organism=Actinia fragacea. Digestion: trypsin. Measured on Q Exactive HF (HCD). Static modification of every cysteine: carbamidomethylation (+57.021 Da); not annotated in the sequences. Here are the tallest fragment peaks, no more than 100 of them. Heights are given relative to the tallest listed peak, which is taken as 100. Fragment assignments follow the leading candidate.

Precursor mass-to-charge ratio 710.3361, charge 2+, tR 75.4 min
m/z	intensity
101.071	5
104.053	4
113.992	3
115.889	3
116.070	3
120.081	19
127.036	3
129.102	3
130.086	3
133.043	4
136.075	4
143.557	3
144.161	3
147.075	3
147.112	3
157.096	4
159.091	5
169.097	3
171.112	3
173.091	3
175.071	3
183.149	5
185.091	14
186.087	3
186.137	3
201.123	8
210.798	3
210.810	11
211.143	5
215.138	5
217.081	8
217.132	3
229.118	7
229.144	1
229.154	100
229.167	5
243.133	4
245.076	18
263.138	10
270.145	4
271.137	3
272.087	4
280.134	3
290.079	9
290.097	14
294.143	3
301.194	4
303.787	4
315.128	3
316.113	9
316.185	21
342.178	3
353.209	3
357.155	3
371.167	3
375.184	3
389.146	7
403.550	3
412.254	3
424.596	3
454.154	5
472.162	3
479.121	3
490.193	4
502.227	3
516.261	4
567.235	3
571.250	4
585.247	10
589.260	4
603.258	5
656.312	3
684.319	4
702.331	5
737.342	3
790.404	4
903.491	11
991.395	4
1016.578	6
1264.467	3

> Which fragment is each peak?
y2 +PL: 229.15
y3 +S: 316.19
b2 +DE: 245.08
b3 +A: 316.11
b6 +SSI: 603.26
b7 +V: 702.33
b9 +CE: 991.40
y2-18: 211.14
b5-18: 472.16
b6-18: 585.25
b7-18: 684.32
a2: 217.08
int(VCE): 389.15
int(CEIS): 490.19
int(IVCE): 502.23
Imm-C(cam): 133.04

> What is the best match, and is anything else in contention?
DEASSIVCEISPL
Confidence: 99%

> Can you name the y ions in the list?
y2 and y3.